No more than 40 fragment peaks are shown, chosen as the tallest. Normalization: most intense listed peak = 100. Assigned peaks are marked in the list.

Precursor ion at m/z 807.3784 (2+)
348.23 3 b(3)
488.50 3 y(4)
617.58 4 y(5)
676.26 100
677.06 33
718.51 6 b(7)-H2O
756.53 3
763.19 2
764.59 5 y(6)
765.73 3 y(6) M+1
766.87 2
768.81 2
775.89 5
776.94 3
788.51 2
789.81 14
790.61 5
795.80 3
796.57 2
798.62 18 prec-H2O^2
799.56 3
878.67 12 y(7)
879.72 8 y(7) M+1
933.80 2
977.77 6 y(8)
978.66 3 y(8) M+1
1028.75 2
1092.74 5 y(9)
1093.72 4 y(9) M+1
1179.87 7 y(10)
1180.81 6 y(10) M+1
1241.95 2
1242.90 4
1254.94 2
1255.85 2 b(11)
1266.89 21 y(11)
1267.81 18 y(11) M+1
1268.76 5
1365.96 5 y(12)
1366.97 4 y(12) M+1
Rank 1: M[+15.9949]TVSSDVNFEELAR, 99%
Modifications: oxidation on M1
Molecular formula: C67H108N18O26S
Mass error: +1.2 ppm
Intensity explained: 42%
Bond coverage: 10 of 13
Taxon: Selaginella moellendorffii
Observed mass: 1612.742 Da
Stretches of unproven order: M1-T2, L12-R14

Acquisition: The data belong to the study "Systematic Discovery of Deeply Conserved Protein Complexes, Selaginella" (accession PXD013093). The origin of the sample is Selaginella moellendorffii. Sample details: run type: fraction series; material: green tissue; extract: native protein extract, size exclusion chromatography; fraction: SEC fraction 04. The peptides come from proteins digested with trypsin. Data were collected on Orbitrap Fusion Lumos. Fragment m/z values are accurate only to about 0.5.